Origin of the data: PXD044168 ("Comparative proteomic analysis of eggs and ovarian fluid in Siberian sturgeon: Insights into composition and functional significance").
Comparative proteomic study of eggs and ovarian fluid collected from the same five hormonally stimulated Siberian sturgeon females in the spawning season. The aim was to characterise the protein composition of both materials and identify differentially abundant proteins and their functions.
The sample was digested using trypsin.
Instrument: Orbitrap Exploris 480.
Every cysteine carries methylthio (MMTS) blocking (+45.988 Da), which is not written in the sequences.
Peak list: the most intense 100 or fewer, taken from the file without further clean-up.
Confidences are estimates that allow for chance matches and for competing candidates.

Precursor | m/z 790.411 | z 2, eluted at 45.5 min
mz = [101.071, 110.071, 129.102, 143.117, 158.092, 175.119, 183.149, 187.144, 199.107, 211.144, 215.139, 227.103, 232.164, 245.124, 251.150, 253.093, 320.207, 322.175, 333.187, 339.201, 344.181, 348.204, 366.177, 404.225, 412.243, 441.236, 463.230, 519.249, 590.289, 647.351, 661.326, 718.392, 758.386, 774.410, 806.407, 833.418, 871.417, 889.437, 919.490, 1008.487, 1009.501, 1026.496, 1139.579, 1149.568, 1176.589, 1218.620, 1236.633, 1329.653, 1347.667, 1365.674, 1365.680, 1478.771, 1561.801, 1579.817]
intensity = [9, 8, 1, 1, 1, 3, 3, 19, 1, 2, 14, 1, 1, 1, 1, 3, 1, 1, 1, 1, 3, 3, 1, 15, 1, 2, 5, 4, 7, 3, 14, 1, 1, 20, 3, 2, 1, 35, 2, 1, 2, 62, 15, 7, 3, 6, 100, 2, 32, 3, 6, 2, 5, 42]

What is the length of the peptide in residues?
Length: 15 residues.

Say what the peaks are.
y1 175.119
y3 333.187
y4 404.225
y5 519.249
y6 590.289
y7 661.326
y8 774.410
y9 889.437
y10 1026.496
y11 1139.579
y12 1236.633
y13 1365.674
y14 1478.771
b2 215.139
b3 344.181
b4 441.236
b7 806.407
b8 919.490
b11 1176.589
y1-NH3 158.092
y2-NH3 245.124
y10-H2O 1008.487
y12-H2O 1218.620
y13-H2O 1347.667
a2 187.144
parent 1579.817
int PL-CO 183.149
int Q[+0.9840]P-CO 199.107
int PL 211.144
int Q[+0.9840]P 227.103
int LH 251.150
int HD 253.093
int PLH 348.204
int LHD 366.177
int PLHD 463.230
int PLHDLA 647.351
imm. H 110.071

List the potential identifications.
TLQ[+0.9840]PLHDLAADAASR (99%)

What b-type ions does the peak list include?
b2, b3, b4, b7, b8 and b11.